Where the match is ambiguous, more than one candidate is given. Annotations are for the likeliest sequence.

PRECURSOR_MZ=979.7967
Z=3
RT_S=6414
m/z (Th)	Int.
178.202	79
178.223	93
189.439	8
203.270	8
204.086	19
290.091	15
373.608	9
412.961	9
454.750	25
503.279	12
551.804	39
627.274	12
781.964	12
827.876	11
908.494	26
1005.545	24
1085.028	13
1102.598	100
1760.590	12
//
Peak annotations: y8^2+ 454.750; y9^2+ 503.279; y10^2+ 551.804; b5 627.274; y8 908.494; y9 1005.545; y10 1102.598
First choice: WDPEVTC(+57.02)SM(+15.99)AQIQLC(+57.02)PPPPQIPNSR
Est. probability: 60%
Observed mass: 2936.368 Da

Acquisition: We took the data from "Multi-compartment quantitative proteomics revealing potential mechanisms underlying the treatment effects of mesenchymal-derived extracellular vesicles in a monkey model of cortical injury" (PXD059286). Sample source (organism): Macaca mulatta. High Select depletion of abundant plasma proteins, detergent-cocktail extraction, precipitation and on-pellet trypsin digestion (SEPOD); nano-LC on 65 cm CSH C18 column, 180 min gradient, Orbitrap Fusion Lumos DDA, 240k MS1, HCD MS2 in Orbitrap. Sample conditions: material: depleted plasma; health: cortical injury of primary motor cortex; time: 14 days after injury (before second infusion). Digestion protease: trypsin. Note that the data were acquired on Orbitrap Fusion Lumos with HCD fragmentation.